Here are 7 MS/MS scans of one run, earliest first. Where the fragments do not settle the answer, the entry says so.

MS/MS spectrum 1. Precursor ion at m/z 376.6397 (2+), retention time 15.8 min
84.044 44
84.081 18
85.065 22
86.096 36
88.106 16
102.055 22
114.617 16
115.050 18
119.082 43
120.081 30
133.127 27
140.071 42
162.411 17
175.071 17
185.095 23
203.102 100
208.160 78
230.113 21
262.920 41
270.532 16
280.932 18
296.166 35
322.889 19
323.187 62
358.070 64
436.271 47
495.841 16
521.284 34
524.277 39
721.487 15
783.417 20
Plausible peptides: unassigned

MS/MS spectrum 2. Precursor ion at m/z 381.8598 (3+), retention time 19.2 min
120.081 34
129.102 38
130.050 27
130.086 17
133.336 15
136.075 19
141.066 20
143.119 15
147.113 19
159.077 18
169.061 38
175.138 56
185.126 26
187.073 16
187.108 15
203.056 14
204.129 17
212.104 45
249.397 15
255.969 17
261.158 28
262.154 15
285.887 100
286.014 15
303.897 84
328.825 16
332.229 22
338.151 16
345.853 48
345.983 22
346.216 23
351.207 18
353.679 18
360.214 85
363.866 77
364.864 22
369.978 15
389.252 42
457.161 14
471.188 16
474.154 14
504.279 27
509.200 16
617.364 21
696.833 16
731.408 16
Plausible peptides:
1. EGEPNLDK[GG]K 95%
Error: +0.7 ppm
Bond coverage: 6 of 8
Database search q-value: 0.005
Labelled peaks: 147.113 -> y1, 389.252 -> y2, 504.279 -> y3, 617.364 -> y4, 731.408 -> y5, 187.073 -> b2, 129.102 -> y1-H2O, 130.086 -> y1-NH3, 169.061 -> b2-H2O, 509.200 -> b5-H2O, 159.077 -> a2

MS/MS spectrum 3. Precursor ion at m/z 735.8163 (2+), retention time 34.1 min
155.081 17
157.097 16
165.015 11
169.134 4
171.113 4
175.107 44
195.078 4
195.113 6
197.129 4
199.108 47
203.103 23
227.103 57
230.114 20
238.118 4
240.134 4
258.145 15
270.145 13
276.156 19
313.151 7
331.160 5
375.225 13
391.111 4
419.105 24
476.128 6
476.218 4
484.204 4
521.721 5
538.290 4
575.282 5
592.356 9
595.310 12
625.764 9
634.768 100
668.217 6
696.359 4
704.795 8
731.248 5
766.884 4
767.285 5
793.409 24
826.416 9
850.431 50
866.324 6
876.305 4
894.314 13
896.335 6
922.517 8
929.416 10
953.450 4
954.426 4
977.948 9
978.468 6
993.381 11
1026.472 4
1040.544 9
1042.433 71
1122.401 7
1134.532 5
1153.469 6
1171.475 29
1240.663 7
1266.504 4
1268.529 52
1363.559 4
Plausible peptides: unidentified

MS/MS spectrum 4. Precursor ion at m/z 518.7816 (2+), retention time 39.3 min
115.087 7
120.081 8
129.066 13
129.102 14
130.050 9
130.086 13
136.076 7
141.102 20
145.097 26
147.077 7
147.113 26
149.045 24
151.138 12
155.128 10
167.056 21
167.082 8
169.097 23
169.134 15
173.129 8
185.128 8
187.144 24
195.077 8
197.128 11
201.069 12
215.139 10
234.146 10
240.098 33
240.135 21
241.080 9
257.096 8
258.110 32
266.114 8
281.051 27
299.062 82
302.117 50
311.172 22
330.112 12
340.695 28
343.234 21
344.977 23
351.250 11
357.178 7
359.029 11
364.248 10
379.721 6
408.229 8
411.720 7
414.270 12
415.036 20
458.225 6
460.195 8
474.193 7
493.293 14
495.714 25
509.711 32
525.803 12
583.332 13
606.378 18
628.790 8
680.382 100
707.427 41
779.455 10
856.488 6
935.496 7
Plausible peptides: unassigned

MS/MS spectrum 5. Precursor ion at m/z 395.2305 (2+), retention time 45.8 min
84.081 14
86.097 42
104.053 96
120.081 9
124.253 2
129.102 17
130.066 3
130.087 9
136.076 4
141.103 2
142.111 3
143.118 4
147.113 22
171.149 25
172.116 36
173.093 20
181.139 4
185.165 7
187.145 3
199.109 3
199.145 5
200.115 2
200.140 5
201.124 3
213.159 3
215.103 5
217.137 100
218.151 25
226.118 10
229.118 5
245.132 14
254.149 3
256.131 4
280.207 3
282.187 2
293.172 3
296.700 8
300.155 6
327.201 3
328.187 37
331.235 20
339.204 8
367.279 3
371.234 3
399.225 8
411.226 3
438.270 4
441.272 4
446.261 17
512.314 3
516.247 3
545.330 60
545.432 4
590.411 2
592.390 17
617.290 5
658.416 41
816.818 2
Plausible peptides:
1. MLVDLAK 95%
Error: -0.2 ppm
Bond coverage: 6 of 6
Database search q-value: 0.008
Labelled peaks: 147.113 -> y1, 218.151 -> y2, 331.235 -> y3, 446.261 -> y4, 545.330 -> y5, 658.416 -> y6, 245.132 -> b2, 129.102 -> y1-H2O, 130.087 -> y1-NH3, 200.140 -> y2-H2O, 201.124 -> y2-NH3, 217.137 -> a2, 185.165 -> internal LV-CO, 213.159 -> internal LV, 215.103 -> internal VD, 229.118 -> internal DL, 300.155 -> internal DLA, 328.187 -> internal LVD, 399.225 -> internal VDLA, 441.272 -> internal LVDL, 84.081 -> immonium K-NH3, 86.097 -> immonium L/I, 104.053 -> immonium M

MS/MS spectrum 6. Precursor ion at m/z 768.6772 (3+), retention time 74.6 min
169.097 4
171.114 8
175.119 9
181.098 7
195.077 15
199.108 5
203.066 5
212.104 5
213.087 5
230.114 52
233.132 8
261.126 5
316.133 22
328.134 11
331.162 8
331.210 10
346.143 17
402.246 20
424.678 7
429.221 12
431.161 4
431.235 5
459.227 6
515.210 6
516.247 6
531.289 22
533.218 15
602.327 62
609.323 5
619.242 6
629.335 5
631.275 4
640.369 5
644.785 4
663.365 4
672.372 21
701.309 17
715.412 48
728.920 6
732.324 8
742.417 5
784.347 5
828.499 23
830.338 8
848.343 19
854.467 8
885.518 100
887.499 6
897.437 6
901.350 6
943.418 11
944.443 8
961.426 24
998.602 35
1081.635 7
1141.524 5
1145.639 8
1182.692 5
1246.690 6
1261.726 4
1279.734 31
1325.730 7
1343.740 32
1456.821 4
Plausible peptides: unassigned
Seems to contain ions of: TQTSDPAM[Oxidation]LPTM[Oxidation]IGLLAEAGVR, 3+, precursor 768.72. Ions: 175.119 -> y1, 230.114 -> b2, 331.162 -> b3, 331.210 -> y3, 402.246 -> y4, 531.289 -> y5, 533.218 -> b5, 602.327 -> y6, 701.309 -> b7, 715.412 -> y7, 828.499 -> y8, 848.343 -> b8, 885.518 -> y9, 961.426 -> b9, 998.602 -> y10, 1145.639 -> y11, 1246.690 -> y12, 1343.740 -> y13, 1456.821 -> y14

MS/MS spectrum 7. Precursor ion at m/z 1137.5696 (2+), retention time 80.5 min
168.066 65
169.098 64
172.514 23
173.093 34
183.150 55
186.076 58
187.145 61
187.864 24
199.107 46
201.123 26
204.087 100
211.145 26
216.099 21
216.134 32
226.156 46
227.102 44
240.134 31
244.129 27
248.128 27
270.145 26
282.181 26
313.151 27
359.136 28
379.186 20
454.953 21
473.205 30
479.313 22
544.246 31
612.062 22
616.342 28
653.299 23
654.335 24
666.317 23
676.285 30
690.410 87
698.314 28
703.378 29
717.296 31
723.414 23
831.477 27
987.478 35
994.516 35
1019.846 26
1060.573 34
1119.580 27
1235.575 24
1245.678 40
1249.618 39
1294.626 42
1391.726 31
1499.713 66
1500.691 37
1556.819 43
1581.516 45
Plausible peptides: none found

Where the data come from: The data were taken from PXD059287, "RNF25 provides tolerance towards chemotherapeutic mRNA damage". The sample originates from Homo sapiens. The sample: strain: HAP1; material: cells; dose: 5 µM; time: 4 hours; extract: diGly (ubiquitin remnant) peptide enrichment. Proteins were cut into peptides with trypsin. MS/MS on Q Exactive Plus, fragmentation by HCD.